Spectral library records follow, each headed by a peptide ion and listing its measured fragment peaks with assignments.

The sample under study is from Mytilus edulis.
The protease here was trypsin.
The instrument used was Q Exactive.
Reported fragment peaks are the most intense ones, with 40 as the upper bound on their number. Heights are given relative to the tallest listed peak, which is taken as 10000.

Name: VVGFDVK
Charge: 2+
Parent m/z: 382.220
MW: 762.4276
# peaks
#1 mz 55.055 | rel 359
#2 mz 70.065 | rel 439
#3 mz 72.081 | rel 10000 | ann immonium V
#4 mz 74.060 | rel 397
#5 mz 84.044 | rel 295
#6 mz 84.081 | rel 1357 | ann immonium K-NH3
#7 mz 86.096 | rel 3088
#8 mz 88.039 | rel 260 | ann immonium D
#9 mz 99.055 | rel 318
#10 mz 110.071 | rel 732
#11 mz 120.080 | rel 1385 | ann immonium F
#12 mz 129.102 | rel 1661 | ann y1-H2O
#13 mz 130.086 | rel 840 | ann y1-NH3
#14 mz 132.080 | rel 555
#15 mz 136.075 | rel 945
#16 mz 147.112 | rel 1927 | ann y1
#17 mz 159.091 | rel 420
#18 mz 170.059 | rel 765
#19 mz 171.148 | rel 4062 | ann a2
#20 mz 175.118 | rel 527
#21 mz 177.102 | rel 468 | ann internal GF-CO
#22 mz 187.087 | rel 311
#23 mz 187.107 | rel 734
#24 mz 187.143 | rel 339
#25 mz 197.128 | rel 222
#26 mz 199.143 | rel 596 | ann b2
#27 mz 200.138 | rel 341
#28 mz 201.123 | rel 330
#29 mz 205.096 | rel 726 | ann internal GF
#30 mz 228.170 | rel 207 | ann a3
#31 mz 246.180 | rel 1833 | ann y2
#32 mz 260.196 | rel 264
#33 mz 320.122 | rel 2408 | ann internal GFD
#34 mz 361.207 | rel 398 | ann y3
#35 mz 391.197 | rel 449
#36 mz 419.191 | rel 548 | ann internal VGFD
#37 mz 505.267 | rel 191
#38 mz 536.280 | rel 228
#39 mz 565.295 | rel 1946 | ann y5
#40 mz 664.364 | rel 648 | ann y6
$$$$
How sure: very high, 99%